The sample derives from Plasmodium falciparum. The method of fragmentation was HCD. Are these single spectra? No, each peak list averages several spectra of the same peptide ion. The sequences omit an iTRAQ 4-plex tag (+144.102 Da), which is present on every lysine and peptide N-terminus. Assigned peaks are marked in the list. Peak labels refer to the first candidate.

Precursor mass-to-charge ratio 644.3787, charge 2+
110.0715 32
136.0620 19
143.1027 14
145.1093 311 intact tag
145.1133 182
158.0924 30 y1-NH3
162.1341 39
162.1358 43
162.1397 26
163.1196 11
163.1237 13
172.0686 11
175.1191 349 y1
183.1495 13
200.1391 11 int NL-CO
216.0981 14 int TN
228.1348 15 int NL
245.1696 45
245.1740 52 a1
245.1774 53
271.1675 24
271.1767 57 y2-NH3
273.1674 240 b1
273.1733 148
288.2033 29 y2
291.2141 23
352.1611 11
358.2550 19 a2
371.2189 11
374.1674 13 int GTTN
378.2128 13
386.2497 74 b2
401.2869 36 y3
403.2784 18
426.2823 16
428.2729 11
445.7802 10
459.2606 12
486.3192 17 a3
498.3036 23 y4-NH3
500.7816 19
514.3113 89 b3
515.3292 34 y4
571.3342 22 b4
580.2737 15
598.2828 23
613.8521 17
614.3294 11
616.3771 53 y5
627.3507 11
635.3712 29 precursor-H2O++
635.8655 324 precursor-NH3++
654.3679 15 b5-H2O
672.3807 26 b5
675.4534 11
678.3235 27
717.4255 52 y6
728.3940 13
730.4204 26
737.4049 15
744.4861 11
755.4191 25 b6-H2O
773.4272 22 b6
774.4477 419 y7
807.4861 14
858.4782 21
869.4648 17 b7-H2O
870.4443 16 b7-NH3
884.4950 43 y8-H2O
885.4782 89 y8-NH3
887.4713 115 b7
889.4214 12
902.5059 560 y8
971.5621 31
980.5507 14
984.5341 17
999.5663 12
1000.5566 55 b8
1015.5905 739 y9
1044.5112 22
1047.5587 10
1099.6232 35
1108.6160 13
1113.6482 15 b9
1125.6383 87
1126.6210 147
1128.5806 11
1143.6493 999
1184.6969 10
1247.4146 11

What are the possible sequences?
* QIQGTTNLLR (prob. 99%)

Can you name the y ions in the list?
y1, y2, y3, y4, y5, y6, y7, y8 and y9.

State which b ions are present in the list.
b1, b2, b3, b4, b5, b6, b7, b8 and b9.

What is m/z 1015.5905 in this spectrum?
m/z 1015.5905 represents y9, namely the last 9 residues (IQGTTNLLR), charge 1+.